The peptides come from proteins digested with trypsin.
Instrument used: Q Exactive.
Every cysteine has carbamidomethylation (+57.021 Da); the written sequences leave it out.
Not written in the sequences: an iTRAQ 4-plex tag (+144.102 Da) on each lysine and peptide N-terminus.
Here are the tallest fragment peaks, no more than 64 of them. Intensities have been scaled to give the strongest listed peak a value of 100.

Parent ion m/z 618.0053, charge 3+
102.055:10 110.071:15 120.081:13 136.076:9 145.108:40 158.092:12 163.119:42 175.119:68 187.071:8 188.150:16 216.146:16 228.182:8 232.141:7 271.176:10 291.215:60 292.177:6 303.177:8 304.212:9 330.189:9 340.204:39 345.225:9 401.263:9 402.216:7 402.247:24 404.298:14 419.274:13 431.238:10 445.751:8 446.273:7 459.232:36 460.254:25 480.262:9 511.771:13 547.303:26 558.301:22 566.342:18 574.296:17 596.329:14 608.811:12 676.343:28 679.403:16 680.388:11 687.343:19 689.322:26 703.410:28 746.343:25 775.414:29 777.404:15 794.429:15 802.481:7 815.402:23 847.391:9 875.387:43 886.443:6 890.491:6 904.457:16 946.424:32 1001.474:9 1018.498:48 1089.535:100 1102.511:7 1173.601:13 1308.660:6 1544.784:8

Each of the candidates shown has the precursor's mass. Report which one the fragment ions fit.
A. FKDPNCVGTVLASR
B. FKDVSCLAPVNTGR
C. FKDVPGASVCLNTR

A fits best. b and y ions with a match: 10 for A, 6 for B and 5 for C.

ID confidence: almost certain, 99%
Peak identities: immonium F (120.081), cleaved tag (145.108), y1-NH3 (158.092), y1 (175.119), b1 (292.177), b3 2+ (340.204), b5 2+ (445.751), y4 (446.273), b3 (679.403), y7 (703.410), y8 (802.481), b5 (890.491), y11 (1173.601)